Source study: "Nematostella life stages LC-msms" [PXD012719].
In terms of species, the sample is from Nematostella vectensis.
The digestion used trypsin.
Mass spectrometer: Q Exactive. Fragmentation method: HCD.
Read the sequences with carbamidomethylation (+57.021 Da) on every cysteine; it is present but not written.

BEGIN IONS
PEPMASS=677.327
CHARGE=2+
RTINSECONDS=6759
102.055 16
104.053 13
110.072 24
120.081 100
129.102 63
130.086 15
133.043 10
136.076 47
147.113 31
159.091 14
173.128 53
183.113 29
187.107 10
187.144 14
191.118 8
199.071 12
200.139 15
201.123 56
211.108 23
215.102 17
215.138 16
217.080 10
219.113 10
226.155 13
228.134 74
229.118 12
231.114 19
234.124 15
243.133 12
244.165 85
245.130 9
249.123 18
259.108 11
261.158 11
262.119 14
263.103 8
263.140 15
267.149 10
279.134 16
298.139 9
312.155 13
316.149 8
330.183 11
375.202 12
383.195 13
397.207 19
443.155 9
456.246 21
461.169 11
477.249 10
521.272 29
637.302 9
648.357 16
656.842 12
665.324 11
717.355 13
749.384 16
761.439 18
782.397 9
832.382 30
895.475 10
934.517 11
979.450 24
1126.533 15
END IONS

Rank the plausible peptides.
LNFFDFNPDPK (prob. 99%)

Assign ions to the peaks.
F immonium (120.081) | y(1)-H2O (129.102) | y(1)-NH3 (130.086) | y(1) (147.113) | a(2) (200.139) | b(2)-NH3 (211.108) | y(2)-H2O (226.155) | b(2) (228.134) | y(2) (244.165) | b(3) (375.202) | y(4) (456.246) | b(5) (637.302) | y(6) (717.355) | y(7) (832.382) | y(8) (979.450)

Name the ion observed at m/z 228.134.
That's b(2) at m/z 228.134, in other words the first 2 residues (LN), charge 1+.

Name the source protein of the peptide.
Uncharacterized protein (NEMVEDRAFT_v1g167395, A7S7I5), residues 224 to 234.

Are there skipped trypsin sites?
It has none.